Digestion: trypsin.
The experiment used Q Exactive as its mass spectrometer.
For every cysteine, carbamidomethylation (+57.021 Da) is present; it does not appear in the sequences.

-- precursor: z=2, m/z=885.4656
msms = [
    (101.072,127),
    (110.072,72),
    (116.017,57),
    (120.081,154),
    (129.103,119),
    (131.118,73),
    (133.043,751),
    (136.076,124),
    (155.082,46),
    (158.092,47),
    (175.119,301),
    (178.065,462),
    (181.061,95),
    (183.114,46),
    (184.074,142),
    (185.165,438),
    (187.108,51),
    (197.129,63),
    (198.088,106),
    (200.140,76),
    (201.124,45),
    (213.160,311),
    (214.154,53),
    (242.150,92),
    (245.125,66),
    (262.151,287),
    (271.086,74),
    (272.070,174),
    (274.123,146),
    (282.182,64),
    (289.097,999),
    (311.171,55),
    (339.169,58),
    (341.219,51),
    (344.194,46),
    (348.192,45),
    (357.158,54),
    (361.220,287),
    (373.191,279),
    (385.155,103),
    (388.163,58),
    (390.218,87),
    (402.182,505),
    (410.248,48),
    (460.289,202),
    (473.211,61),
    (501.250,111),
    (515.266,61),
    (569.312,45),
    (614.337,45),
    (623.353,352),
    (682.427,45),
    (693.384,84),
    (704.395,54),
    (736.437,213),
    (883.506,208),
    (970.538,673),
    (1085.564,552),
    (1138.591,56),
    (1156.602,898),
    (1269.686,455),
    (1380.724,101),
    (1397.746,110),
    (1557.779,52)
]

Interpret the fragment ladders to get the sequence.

The precursor appears at m/z 885.4656 with charge 2+; its neutral mass is 1768.917 Da.

Starting from water plus a proton (19.018), the y series reads from the C-terminus:
y1 175.119: +156.101 = R
y2 262.151: +87.032 = S
y3 361.220: +99.069 = V
y4 460.289: +99.069 = V
y5 623.353: +163.064 = Y
y6 736.437: +113.084 = L/I
y7 883.506: +147.069 = F
y8 970.538: +87.032 = S
y9 1085.564: +115.026 = D
y10 1156.602: +71.038 = A
y11 1269.686: +113.084 = L/I
y12 1397.746: +128.060 = Q
y13 1557.779: +160.033 = C(+57.02)
Gap from the last y ion to MH+: 212.14 = possibly L/I + V

Here is the b series, read from the N-terminus and starting from a proton (1.007):
b2 213.160: +212.153 = possibly L/I + V
b3 373.191: +160.031 = C(+57.02)
b4 501.250: +128.059 = Q
b5 614.337: +113.087 = L/I

So far the sequence reads {212.153}CQLADSFLYVVSR, with masses in place of the unread parts. Each L may be isoleucine.

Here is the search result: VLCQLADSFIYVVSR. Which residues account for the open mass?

Gap 212.153 -> VL (212.152)
The whole peptide comes to 1768.918 Da, against 1768.917 measured.

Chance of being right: 0.99
Matched peaks: 289.097 -> internal CQ, 1156.602 -> y10+, 133.043 -> imm C(cam), 970.538 -> y8+, 1085.564 -> y9+, 402.182 -> internal LCQ, 1269.686 -> y11+, 185.165 -> a2+, 623.353 -> y5+, 213.160 -> b2+, 175.119 -> y1+, 361.220 -> y3+, 262.151 -> y2+, 373.191 -> b3+, 736.437 -> y6+, 883.506 -> y7+, 460.289 -> y4+, 120.081 -> imm F, 274.123 -> internal LC, 101.072 -> imm Q, 136.076 -> imm Y, 501.250 -> b4+, 1397.746 -> y12+, 1380.724 -> y12-NH3+, 242.150 -> internal QL, 245.125 -> y2-NH3+, 515.266 -> internal LCQL, 1138.591 -> y10-H2O+, 214.154 -> internal QL-CO, 1557.779 -> y13+, 187.108 -> internal VS, 158.092 -> y1-NH3+, 344.194 -> y3-NH3+, 614.337 -> b5+, 348.192 -> internal SFI